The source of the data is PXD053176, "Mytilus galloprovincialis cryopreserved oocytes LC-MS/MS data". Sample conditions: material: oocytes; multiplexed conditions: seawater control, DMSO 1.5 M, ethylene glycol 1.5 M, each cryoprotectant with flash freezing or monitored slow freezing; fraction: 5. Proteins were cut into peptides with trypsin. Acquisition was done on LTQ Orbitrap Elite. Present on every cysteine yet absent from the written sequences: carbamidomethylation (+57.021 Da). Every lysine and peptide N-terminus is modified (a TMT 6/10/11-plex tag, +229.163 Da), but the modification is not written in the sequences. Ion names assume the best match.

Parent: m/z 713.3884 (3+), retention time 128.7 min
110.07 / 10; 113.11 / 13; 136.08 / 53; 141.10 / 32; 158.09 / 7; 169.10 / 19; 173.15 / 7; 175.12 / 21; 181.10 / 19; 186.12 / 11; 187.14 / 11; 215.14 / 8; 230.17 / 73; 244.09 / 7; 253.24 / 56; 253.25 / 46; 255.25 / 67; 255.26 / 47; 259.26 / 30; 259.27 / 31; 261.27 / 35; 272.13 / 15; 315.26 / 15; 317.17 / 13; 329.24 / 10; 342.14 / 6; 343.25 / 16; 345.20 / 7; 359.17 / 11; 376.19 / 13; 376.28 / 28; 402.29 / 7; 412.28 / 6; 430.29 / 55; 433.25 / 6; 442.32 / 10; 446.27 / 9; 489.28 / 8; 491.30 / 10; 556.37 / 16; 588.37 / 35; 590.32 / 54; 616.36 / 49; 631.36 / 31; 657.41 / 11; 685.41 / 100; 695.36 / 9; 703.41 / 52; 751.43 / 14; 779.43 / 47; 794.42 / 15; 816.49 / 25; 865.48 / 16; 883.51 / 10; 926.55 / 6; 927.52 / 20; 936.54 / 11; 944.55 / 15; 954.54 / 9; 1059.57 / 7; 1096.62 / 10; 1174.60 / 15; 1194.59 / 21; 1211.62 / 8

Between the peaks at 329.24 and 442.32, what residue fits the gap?
It works out to 113.08, which fits leucine or isoleucine (L/I) (residue mass 113.08).

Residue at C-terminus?
Lysine, i.e. K.

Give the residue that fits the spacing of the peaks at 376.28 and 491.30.
A difference of 115.02 is observed; it matches aspartate (D), residue mass 115.03.

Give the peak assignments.
376.28	y1 +K
491.30	y2 +D
695.36	y4 +GM(ox)
329.24	b1 +V
442.32	b2 +I
556.37	b3 +N
685.41	b4 +E
883.51	b6 +PT
954.54	b7 +A
1096.62	b9 +AA
631.36	y4-CH4SO
794.42	y5-CH4SO
936.54	b7-H2O
657.41	a4
926.55	a7
136.08	immonium Y
230.17	intact tag

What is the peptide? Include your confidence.
VINEPTAAALAYGM(ox)DK 99%

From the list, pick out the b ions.
b1, b2, b3, b4, b6, b7 and b9.

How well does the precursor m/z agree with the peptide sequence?
Calc. m/z 713.3904, error -2.9 ppm.

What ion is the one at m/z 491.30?
That's y2 at m/z 491.30, in other words the last 2 residues (DK), charge 1+.

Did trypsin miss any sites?
Missed cleavages: none.